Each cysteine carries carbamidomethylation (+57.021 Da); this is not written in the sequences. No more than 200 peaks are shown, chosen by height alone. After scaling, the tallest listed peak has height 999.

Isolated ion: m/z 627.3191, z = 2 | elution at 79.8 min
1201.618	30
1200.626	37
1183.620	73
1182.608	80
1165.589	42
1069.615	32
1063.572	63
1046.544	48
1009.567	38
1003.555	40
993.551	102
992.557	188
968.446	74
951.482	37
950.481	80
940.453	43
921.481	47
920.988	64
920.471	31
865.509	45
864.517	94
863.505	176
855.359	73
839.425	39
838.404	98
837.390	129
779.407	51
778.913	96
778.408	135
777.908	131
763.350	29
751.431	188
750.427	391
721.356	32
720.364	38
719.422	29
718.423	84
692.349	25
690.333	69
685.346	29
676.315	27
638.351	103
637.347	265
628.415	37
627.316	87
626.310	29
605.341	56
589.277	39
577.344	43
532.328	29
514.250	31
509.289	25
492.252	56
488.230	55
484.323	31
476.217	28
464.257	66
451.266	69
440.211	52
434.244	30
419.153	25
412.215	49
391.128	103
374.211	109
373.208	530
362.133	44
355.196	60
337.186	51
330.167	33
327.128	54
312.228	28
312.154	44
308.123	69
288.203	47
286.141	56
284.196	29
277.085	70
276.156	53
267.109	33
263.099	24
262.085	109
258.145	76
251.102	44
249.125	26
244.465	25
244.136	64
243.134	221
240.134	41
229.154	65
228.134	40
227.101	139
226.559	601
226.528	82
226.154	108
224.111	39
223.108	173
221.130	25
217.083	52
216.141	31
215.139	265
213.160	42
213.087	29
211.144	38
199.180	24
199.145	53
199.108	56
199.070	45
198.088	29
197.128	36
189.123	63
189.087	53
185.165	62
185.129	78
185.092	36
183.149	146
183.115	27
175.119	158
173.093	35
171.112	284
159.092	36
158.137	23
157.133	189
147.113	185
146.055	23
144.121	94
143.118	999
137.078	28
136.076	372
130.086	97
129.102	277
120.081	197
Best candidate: GGM[Oxidation]EIIWYLR - 0.99
PTMs: oxidation on M3 | Formula: C58H88N14O15S | Intensity explained: 22% | Bond coverage: 7 of 9 | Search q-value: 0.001 | Organism: Fervidobacterium pennivorans
What each peak is:
immonium Y	136.076
immonium Y iso1	137.078
immonium W	159.092
y1	175.119
b3-64	198.088
b3	262.085
y2	288.203
b4-64	327.128
b4	391.128
y3-17	434.244
b5-64	440.211
y3	451.266
parent^2	627.316
y4	637.347
y4 iso1	638.351
y5	750.427
y5 iso1	751.431
y6	863.505
y6 iso1	864.517
y7	992.557

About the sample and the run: Sampled organism(s): Fervidobacterium pennivorans DSM 9078. The proteins underwent trypsin digestion. Instrument: Orbitrap Exploris 480.